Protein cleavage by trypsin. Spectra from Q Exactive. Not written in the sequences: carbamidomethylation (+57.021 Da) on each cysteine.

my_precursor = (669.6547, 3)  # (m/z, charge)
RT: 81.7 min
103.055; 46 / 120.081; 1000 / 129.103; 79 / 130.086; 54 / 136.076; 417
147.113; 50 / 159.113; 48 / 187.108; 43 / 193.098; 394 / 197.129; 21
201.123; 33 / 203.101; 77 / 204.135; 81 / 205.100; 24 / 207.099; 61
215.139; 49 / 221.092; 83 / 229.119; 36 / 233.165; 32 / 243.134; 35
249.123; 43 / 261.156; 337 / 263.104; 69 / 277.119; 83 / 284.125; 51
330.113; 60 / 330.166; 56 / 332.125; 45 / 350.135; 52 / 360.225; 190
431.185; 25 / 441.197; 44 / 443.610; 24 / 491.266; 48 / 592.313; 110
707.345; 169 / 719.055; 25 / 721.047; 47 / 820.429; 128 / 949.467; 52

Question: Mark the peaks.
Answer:
mz,ion
120.081,imm. F
129.103,y(1)-H2O
130.086,y(1)-NH3
136.076,imm. Y
147.113,y(1)
187.108,y(2)-NH3
193.098,a(2)
201.123,internal VE-CO
204.135,y(2)
215.139,internal EL-CO
221.092,b(2)
229.119,internal VE
243.134,internal EL
249.123,internal FE-CO
261.156,y(3)
263.104,internal FD
277.119,internal FE
330.166,internal LDT
332.125,internal FDS-H2O
350.135,internal FDS
360.225,y(4)
491.266,y(5)
592.313,y(6)
707.345,y(7)
820.429,y(8)
949.467,y(9)

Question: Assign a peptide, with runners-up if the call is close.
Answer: {"GYFDSVELFELDTMVGGK": "confident, 99%"}

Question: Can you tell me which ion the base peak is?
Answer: The signal at m/z 120.081 is annotated imm. F: the immonium ion of phenylalanine.